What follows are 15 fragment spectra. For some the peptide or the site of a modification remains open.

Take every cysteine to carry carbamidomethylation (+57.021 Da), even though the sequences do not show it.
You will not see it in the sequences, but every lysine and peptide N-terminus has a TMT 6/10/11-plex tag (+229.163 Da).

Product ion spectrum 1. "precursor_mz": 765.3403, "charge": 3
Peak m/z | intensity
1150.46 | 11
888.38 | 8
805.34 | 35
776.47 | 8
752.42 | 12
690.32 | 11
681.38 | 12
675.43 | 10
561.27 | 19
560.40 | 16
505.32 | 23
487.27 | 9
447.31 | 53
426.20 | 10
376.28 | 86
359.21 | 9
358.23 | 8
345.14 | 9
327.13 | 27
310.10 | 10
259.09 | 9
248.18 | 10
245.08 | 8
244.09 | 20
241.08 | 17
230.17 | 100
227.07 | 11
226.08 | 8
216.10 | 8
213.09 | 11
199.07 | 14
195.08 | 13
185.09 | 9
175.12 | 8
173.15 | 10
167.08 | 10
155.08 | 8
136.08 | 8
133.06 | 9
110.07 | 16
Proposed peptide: ESDEDTEDAS[Phospho]ETDLAK at M+1 (strong)
Modifications: phosphorylation on S10; Theoretical neutral mass: 2291.9936 Da; Protein: Sin3 histone deacetylase corepressor complex component SDS3 (Suds3, Q8BR65); Neutral mass: 2292.999 Da (M+1 peak); Order taken from the database: S2-D3, T6-D8, A9-E11
Annotated peaks: 376.28 is y1 +K, 447.31 is y2 +A, 560.40 is y3 +L, 675.43 is y4 +D, 776.47 is y5 +T, 359.21 is b1 +E, 561.27 is b3 +SD, 690.32 is b4 +E, 805.34 is b5 +D, 1150.46 is b8 +TED, 888.38 is b6-H2O, 230.17 is whole tag

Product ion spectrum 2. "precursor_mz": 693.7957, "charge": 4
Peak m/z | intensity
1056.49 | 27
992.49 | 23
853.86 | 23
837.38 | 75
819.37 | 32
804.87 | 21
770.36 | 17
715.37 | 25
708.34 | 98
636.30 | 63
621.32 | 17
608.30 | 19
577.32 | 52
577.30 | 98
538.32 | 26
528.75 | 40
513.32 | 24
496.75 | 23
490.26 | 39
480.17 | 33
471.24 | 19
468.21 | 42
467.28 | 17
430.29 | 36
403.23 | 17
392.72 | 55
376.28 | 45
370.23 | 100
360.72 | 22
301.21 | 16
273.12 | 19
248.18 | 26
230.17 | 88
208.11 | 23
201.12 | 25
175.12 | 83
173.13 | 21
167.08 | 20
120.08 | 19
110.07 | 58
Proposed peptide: none found
Neutral mass: 2771.154 Da

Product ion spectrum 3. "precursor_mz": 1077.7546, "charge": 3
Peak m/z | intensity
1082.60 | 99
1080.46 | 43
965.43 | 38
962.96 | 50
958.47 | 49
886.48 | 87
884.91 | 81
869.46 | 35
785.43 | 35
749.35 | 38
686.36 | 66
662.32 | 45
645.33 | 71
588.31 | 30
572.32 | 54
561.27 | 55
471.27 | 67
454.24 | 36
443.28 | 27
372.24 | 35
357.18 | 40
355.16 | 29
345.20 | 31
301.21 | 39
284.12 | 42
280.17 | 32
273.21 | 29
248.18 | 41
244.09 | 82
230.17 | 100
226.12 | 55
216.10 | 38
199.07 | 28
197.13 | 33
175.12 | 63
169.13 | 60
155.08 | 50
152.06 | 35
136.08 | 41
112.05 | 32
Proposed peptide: DSETSSEDDS[Phospho]DS[Phospho]EDEMPVTVNTPQAR at M+1 (strong)
Modifications: phosphorylation on S10 and phosphorylation on S12; Theoretical neutral mass: 3229.2370 Da; Protein: Treacle protein (Tcof1, O08784); Neutral mass: 3230.242 Da (M+1 peak); Order taken from the database: S2-E3, S6-E7, D9-M16, P17-V18, N21-T22, P23-A25
Annotated peaks: 175.12 is y1 +R, 471.27 is y4 +PQA, 686.36 is y6 +NT, 785.43 is y7 +V, 886.48 is y8 +T, 1082.60 is y10 +PV, 345.20 is b1 +D, 561.27 is b3 +SE, 662.32 is b4 +T, 749.35 is b5 +S, 965.43 is b7 +SE, 1080.46 is b8 +D, 454.24 is y4-NH3, 169.13 is internal PV-CO, 197.13 is internal PV, 216.10 is internal NT, 226.12 is internal PQ, 230.17 is whole tag

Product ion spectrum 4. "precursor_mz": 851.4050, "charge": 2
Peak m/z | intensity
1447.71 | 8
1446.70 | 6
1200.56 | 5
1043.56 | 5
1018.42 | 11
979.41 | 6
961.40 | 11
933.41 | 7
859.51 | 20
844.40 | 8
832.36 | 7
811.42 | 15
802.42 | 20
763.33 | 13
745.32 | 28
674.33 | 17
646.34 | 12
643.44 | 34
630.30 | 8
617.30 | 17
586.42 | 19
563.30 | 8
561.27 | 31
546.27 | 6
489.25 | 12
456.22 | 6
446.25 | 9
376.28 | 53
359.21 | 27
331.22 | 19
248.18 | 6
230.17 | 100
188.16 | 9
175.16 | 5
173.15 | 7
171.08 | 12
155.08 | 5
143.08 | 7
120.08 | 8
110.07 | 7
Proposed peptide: ESDS[Phospho]DSEGPIK (moderate) or ESDSDS[Phospho]EGPIK (very weak)
Protein: Phosphatase and actin regulator 4 (Phactr4, Q501J7); Neutral mass: 1700.795 Da
Annotated peaks (top candidate): 376.28 is y1 +K, 586.42 is y3 +PI, 643.44 is y4 +G, 859.51 is y6 +SE, 359.21 is b1 +E, 446.25 is b2 +S, 561.27 is b3 +D, 1043.56 is y8-H3PO4, 630.30 is b4-H3PO4, 745.32 is b5-H3PO4, 832.36 is b6-H3PO4, 961.40 is b7-H3PO4, 1018.42 is b8-H3PO4, 331.22 is a1, 802.42 is precursor-H3PO4^2+, 155.08 is internal GP, 230.17 is whole tag

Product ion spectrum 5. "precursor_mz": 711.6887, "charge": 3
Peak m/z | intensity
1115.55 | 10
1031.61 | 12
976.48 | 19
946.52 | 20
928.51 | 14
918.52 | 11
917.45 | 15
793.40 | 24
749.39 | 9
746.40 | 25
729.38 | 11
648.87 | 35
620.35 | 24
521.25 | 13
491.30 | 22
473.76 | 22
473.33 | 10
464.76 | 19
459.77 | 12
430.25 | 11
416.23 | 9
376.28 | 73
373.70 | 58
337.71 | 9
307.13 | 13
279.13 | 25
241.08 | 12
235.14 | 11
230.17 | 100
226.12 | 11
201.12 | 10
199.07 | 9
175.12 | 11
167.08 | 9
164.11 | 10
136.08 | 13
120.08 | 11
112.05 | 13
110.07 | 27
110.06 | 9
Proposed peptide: RASSDLSIASS[Phospho]EEDK (weak) or RASSDLSIAS[Phospho]SEEDK (weak)
Protein: STE20-like serine/threonine-protein kinase (Slk, O54988); Neutral mass: 2132.044 Da
Annotated peaks (top candidate): 376.28 is y1 +K, 491.30 is y2 +D, 620.35 is y3 +E, 749.39 is y4 +E, 746.40 is b5, 373.70 is b5^2+, 430.25 is b6^2+ +L, 946.52 is b7 +S, 473.76 is b7^2+, 976.48 is y7-H3PO4, 729.38 is b5-NH3, 928.51 is b7-H2O, 464.76 is b7-H2O^2+, 918.52 is a7, 201.12 is internal LS, 230.17 is whole tag

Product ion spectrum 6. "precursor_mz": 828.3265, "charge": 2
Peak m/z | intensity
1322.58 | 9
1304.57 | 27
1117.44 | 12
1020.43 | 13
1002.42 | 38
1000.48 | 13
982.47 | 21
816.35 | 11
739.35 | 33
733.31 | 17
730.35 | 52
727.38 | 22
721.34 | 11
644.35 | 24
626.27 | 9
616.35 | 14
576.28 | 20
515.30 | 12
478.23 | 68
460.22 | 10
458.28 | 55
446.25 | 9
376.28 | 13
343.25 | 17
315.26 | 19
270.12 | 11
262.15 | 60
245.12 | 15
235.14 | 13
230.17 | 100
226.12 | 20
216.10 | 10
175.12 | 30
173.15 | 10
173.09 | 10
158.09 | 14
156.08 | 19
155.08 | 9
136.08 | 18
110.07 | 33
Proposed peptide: LDGET[Phospho]AS[Phospho]DSESR (moderate) or LDGET[Phospho]ASDS[Phospho]ESR (very weak)
Protein: Phosphatidate cytidylyltransferase 2 (Cds2, Q99L43); Neutral mass: 1654.638 Da
Annotated peaks (top candidate): 175.12 is y1 +R, 262.15 is y2 +S, 478.23 is y4 +SE, 343.25 is b1 +L, 458.28 is b2 +D, 515.30 is b3 +G, 644.35 is b4 +E, 158.09 is y1-NH3, 245.12 is y2-NH3, 460.22 is y4-H2O, 733.31 is y7-H3PO4, 727.38 is b5-H3PO4, 315.26 is a1, 616.35 is a4, 230.17 is whole tag

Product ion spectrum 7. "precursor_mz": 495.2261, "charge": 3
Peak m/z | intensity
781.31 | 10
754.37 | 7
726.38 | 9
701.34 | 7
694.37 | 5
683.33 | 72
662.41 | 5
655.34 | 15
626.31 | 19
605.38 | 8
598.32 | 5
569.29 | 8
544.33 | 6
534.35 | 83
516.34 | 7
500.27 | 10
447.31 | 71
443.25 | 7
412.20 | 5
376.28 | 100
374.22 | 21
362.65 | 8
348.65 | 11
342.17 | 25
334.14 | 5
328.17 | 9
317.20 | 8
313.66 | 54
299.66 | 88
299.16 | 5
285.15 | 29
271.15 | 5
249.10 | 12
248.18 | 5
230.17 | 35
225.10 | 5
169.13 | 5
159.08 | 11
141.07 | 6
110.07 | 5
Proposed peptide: SGS[Phospho]GS[Phospho]GGASAK (very strong)
Modifications: phosphorylation on S3 and phosphorylation on S5; Theoretical neutral mass: 1482.6522 Da; Precursor error: +2.8 ppm; Protein: Serine/threonine-protein kinase WNK1 (Wnk1, P83741); Neutral mass: 1482.656 Da; Order taken from the database: S3-G6
Annotated peaks: 376.28 is y1 +K, 447.31 is y2 +A, 534.35 is y3 +S, 605.38 is y4 +A, 662.41 is y5 +G, 317.20 is b1 +S, 374.22 is b2 +G, 516.34 is y3-H2O, 443.25 is b3-H3PO4, 500.27 is b4-H3PO4, 781.31 is b7-H3PO4, 141.07 is internal AS-H2O, 159.08 is internal AS, 230.17 is whole tag

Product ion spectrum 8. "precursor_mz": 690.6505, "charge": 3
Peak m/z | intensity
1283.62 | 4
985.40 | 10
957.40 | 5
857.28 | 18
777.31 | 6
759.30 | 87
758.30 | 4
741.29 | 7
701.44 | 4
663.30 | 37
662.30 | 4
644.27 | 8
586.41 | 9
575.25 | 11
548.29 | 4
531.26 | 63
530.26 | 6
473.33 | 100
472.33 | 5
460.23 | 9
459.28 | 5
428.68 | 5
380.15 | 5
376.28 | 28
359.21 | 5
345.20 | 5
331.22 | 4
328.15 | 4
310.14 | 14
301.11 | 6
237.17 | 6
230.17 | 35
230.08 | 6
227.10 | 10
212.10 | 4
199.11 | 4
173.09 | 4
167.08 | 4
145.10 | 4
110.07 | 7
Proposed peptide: DDDS[Phospho]DPETANDLPK (very strong)
Modifications: phosphorylation on S4; Theoretical neutral mass: 2068.9244 Da; Precursor error: +2.6 ppm; Protein: Zinc finger protein 639 (Znf639, Q99KZ6); Neutral mass: 2068.930 Da; Order taken from the database: S4-D5, P6-N10
Annotated peaks: 376.28 is y1 +K, 473.33 is y2 +P, 237.17 is y2^2+, 586.41 is y3 +L, 701.44 is y4 +D, 345.20 is b1 +D, 460.23 is b2 +D, 575.25 is b3 +D, 857.28 is b5 +S[Phospho]D, 644.27 is b4-H3PO4, 759.30 is b5-H3PO4, 985.40 is b7-H3PO4, 145.10 is internal TA-CO, 173.09 is internal TA, 199.11 is internal PE-CO, 227.10 is internal PE, 230.08 is internal ND, 301.11 is internal AND, 310.14 is internal PET-H2O, 328.15 is internal PET, 230.17 is whole tag

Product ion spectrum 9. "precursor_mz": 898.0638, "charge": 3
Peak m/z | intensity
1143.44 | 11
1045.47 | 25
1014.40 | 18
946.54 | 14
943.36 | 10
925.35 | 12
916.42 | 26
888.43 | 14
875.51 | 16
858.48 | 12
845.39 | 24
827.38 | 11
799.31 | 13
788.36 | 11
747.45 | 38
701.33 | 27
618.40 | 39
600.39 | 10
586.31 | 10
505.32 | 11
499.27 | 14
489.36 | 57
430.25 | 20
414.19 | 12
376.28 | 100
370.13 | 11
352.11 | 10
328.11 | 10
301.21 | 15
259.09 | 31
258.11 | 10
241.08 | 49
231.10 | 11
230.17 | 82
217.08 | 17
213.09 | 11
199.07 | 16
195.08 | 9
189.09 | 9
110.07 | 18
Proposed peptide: AES[Phospho]SDSGAESEEEEAQEELK (strong) or AESS[Phospho]DSGAESEEEEAQEELK (very weak)
Modifications: phosphorylation on S3; Theoretical neutral mass: 2691.1690 Da; Precursor error: +0.2 ppm; Protein: Acyl-CoA-binding domain-containing protein 5 (Acbd5, Q5XG73); Neutral mass: 2691.170 Da; Order taken from the database: S3-D5, S6-G7, S10-E14
Annotated peaks (top candidate): 376.28 is y1 +K, 489.36 is y2 +L, 618.40 is y3 +E, 747.45 is y4 +E, 875.51 is y5 +Q, 946.54 is y6 +A, 301.21 is b1 +A, 430.25 is b2 +E, 799.31 is b5 +S[Phospho]SD, 943.36 is b7 +SG, 1014.40 is b8 +A, 1143.44 is b9 +E, 600.39 is y3-H2O, 858.48 is y5-NH3, 499.27 is b3-H3PO4, 586.31 is b4-H3PO4, 701.33 is b5-H3PO4, 788.36 is b6-H3PO4, 845.39 is b7-H3PO4, 925.35 is b7-H2O, 916.42 is b8-H3PO4, 1045.47 is b9-H3PO4, 189.09 is internal ES-CO, 199.07 is internal ES-H2O, 217.08 is internal ES, 231.10 is internal EE-CO, 241.08 is internal EE-H2O, 258.11 is internal QE, 259.09 is internal EE, 230.17 is whole tag

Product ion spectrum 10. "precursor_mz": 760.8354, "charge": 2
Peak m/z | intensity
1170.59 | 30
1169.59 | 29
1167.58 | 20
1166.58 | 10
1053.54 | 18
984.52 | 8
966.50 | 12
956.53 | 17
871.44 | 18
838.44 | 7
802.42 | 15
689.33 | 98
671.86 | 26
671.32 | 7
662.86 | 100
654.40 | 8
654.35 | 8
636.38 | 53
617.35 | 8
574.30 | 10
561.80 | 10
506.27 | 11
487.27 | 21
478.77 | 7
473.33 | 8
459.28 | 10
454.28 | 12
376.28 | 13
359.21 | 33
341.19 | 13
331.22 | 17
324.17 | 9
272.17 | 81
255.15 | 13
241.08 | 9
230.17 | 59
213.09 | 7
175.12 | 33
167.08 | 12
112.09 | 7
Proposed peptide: EQSDIS[Phospho]IS[Phospho]PR (very strong)
Modifications: phosphorylation on S6 and phosphorylation on S8; Theoretical neutral mass: 1519.6524 Da; Precursor error: +2.6 ppm; Neutral mass: 1519.656 Da; Order taken from the database: S6-S8
Annotated peaks: 175.12 is y1 +R, 272.17 is y2 +P, 359.21 is b1 +E, 487.27 is b2 +Q, 574.30 is b3 +S, 689.33 is b4 +D, 802.42 is b5 +I, 255.15 is y2-NH3, 341.19 is y3-H3PO4, 454.28 is y4-H3PO4, 671.32 is b4-H2O, 871.44 is b6-H3PO4, 984.52 is b7-H3PO4, 331.22 is a1, 459.28 is a2, 112.09 is R-NH3 immonium, 230.17 is whole tag

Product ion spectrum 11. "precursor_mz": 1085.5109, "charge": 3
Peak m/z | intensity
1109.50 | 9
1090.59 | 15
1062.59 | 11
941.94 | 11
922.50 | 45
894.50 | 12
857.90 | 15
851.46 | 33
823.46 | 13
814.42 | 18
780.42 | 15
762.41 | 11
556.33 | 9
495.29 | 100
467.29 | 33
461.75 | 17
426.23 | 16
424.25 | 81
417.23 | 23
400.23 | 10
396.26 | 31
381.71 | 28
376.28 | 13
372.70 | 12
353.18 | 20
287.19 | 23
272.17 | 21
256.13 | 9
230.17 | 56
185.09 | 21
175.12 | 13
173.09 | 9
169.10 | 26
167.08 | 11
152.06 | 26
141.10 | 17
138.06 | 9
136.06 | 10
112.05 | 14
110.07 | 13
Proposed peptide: GHAPSTAAPAPSPAPMSSSVQS[Phospho]DEERQPR (very weak) or GHAPSTAAPAPSPAPMSSS[Phospho]VQSDEERQPR (very weak) or GHAPSTAAPAPSPAPMSS[Phospho]SVQSDEERQPR (very weak) or GHAPSTAAPAPSPAPMS[Phospho]SSVQSDEERQPR (very weak)
Protein: Transmembrane protein 163 (Tmem163, Q8C996); Neutral mass: 3253.511 Da
Annotated peaks (top candidate): 175.12 is y1 +R, 272.17 is y2 +P, 400.23 is y3 +Q, 556.33 is y4 +R, 814.42 is y6 +EE, 287.19 is b1 +G, 424.25 is b2 +H, 495.29 is b3 +A, 780.42 is b6 +PST, 851.46 is b7 +A, 426.23 is b7^2+, 922.50 is b8 +A, 461.75 is b8^2+, 1090.59 is b10 +PA, 857.90 is y15-H3PO4^2+, 941.94 is y17-H3PO4^2+, 762.41 is b6-H2O, 381.71 is b6-H2O^2+, 417.23 is b7-H2O^2+, 396.26 is a2, 467.29 is a3, 823.46 is a7, 894.50 is a8, 1062.59 is a10, 141.10 is internal AP-CO, 167.08 is internal PS-H2O, 169.10 is internal AP, 173.09 is internal TA, 185.09 is internal PS, 256.13 is internal APS, 353.18 is internal PAPS, 110.07 is H immonium, 230.17 is whole tag

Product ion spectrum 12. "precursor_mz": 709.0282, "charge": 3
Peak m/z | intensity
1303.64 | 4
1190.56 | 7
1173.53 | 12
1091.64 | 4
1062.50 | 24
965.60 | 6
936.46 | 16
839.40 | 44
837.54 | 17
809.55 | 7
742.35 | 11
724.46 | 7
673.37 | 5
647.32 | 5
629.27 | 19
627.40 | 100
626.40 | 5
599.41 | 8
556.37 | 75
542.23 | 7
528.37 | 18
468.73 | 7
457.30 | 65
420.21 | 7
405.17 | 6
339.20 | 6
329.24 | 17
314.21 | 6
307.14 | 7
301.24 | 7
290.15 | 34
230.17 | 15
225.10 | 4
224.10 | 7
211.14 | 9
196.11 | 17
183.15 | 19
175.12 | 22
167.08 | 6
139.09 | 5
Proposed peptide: VQVAPLQGS[Phospho]PPLSHDDR (very strong)
Modifications: phosphorylation on S9; Theoretical neutral mass: 2124.0568 Da; Precursor error: +2.8 ppm; Protein: Tight junction protein 2 (Tjp2, Q9Z0U1); Neutral mass: 2124.063 Da; Order taken from the database: G8-S9
Annotated peaks: 175.12 is y1 +R, 290.15 is y2 +D, 405.17 is y3 +D, 542.23 is y4 +H, 629.27 is y5 +S, 742.35 is y6 +L, 839.40 is y7 +P, 420.21 is y7^2+, 936.46 is y8 +P, 468.73 is y8^2+, 329.24 is b1 +V, 457.30 is b2 +Q, 556.37 is b3 +V, 627.40 is b4 +A, 724.46 is b5 +P, 837.54 is b6 +L, 965.60 is b7 +Q, 1062.50 is y10-H3PO4, 1190.56 is y11-H3PO4, 1303.64 is y12-H3PO4, 1091.64 is b9-H3PO4, 301.24 is a1, 528.37 is a3, 599.41 is a4, 809.55 is a6, 183.15 is internal PL-CO, 211.14 is internal PL, 225.10 is internal SH, 339.20 is internal PLQ, 647.32 is internal PPLSHD, 230.17 is whole tag

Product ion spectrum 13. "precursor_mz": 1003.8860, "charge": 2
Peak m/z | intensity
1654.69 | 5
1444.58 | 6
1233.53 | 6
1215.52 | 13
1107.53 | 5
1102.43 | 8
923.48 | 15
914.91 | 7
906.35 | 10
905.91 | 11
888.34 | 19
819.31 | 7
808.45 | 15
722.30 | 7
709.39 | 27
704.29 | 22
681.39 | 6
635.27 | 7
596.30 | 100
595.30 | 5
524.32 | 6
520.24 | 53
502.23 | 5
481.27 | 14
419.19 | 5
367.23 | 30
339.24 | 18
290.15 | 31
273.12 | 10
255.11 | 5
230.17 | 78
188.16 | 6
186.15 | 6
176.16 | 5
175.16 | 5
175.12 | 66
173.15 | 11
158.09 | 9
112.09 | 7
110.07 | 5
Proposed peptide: HNDIVDS[Phospho]DS[Phospho]DTEDR (very strong)
Modifications: phosphorylation on S7 and phosphorylation on S9; Theoretical neutral mass: 2005.7506 Da; Precursor error: +3.4 ppm; Protein: Nucleolar protein 14 (Nop14, Q8R3N1); Neutral mass: 2005.757 Da; Order taken from the database: S7-S9
Annotated peaks: 175.12 is y1 +R, 290.15 is y2 +D, 419.19 is y3 +E, 520.24 is y4 +T, 635.27 is y5 +D, 367.23 is b1 +H, 481.27 is b2 +N, 596.30 is b3 +D, 709.39 is b4 +I, 808.45 is b5 +V, 923.48 is b6 +D, 158.09 is y1-NH3, 273.12 is y2-NH3, 502.23 is y4-H2O, 704.29 is y6-H3PO4, 819.31 is y7-H3PO4, 1107.53 is b8-H3PO4, 339.24 is a1, 681.39 is a4, 110.07 is H immonium, 112.09 is R-NH3 immonium, 230.17 is whole tag

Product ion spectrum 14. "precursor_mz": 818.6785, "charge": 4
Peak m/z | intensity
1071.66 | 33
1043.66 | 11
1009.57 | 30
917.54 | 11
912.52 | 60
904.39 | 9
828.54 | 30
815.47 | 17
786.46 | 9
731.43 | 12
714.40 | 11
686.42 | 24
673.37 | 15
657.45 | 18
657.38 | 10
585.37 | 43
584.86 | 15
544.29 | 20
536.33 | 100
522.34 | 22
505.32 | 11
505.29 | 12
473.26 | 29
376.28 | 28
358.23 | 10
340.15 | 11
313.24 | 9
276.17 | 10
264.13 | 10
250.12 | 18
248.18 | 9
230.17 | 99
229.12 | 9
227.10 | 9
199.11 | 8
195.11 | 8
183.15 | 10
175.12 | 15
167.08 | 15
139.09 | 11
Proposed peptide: no peptide assigned
Neutral mass: 3270.685 Da

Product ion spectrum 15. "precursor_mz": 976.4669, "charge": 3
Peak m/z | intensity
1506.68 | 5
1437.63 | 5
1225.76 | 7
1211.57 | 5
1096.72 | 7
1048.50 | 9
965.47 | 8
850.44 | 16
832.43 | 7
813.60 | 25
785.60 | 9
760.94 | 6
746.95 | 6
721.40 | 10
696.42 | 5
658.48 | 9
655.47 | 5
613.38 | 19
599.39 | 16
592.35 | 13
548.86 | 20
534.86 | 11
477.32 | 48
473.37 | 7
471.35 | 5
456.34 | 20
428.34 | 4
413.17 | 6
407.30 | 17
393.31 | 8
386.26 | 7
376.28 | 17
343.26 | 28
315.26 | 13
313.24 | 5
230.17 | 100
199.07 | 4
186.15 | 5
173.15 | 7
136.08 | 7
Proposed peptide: LLKPGEEPS[Phospho]EYT[Phospho]DEEDTK (strong)
Modifications: phosphorylation on S9 and phosphorylation on T12; Theoretical neutral mass: 2926.3746 Da; Precursor error: +1.4 ppm; Protein: Membrane-associated progesterone receptor component 2 (Pgrmc2, Q80UU9); Neutral mass: 2926.379 Da; Order taken from the database: P4-E6, P8-T12
Annotated peaks: 376.28 is y1 +K, 477.32 is y2 +T, 592.35 is y3 +D, 721.40 is y4 +E, 850.44 is y5 +E, 965.47 is y6 +D, 343.26 is b1 +L, 456.34 is b2 +L, 813.60 is b3 +K, 407.30 is b3^2+, 1096.72 is b6 +PGE, 548.86 is b6^2+, 1225.76 is b7 +E, 613.38 is b7^2+, 832.43 is y5-H2O, 1048.50 is y7-H3PO4, 1211.57 is y8-H3PO4, 696.42 is b9-H3PO4^2+, 760.94 is b10-H3PO4^2+, 315.26 is a1, 428.34 is a2, 785.60 is a3, 413.17 is internal PGEE, 471.35 is internal LK, 136.08 is Y immonium, 230.17 is whole tag

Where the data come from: Species sampled: Mus musculus.